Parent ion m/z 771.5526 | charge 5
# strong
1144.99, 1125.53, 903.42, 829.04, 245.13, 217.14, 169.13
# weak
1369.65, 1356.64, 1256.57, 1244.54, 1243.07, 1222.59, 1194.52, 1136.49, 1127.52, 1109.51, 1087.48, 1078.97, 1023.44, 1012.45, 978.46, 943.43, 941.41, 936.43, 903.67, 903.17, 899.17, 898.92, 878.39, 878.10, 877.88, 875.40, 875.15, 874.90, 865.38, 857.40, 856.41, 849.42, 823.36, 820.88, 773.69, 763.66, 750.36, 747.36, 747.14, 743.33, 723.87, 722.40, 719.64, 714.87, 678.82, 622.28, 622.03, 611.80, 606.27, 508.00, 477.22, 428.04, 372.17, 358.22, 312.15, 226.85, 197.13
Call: LMLANGQHEVEFPVDQC(cam)MNFHADNLSLHENGMR
Probability: 99%
Mods: carbamidomethylation on C17; Share of listed intensity explained: 54%; Backbone bonds with an ion: 15 of 32; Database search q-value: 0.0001; Protein match: L-serine dehydratase 2 (sdaB, P30744); Residues: 96-128; Neutral mass: 3852.727 Da; Order not shown by the fragments: L1-M2, A4-E11, C17-N19, F20-H21, A22-L25, N30-R33
Peak labels: PV-CO internal at 169.13, PV internal at 197.13, a2 at 217.14, b2 at 245.13, PVD internal at 312.15, b3 at 358.22, y6(2+) at 372.17, y4 at 477.22, y5 at 606.27, b11(2+) at 611.80, y12(2+) at 678.82, y6 at 743.33, y19(3+) at 763.66, y14(2+) at 820.88, y21(3+) at 829.04, y7 at 856.41, y8 at 943.43, y17(2+) at 1023.44, y18-NH3(2+) at 1078.97, y18(2+) at 1087.48, y19-NH3(2+) at 1136.49, y19(2+) at 1144.99, y20(2+) at 1194.52, b11 at 1222.59, y12 at 1356.64, b12 at 1369.65

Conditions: Source species: Escherichia coli. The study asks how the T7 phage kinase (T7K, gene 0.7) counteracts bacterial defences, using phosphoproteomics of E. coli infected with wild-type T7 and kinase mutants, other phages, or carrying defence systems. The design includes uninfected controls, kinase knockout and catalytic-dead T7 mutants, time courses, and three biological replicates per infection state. The sample: material: cells. The digestion used trypsin. Method used for fragmentation: HCD.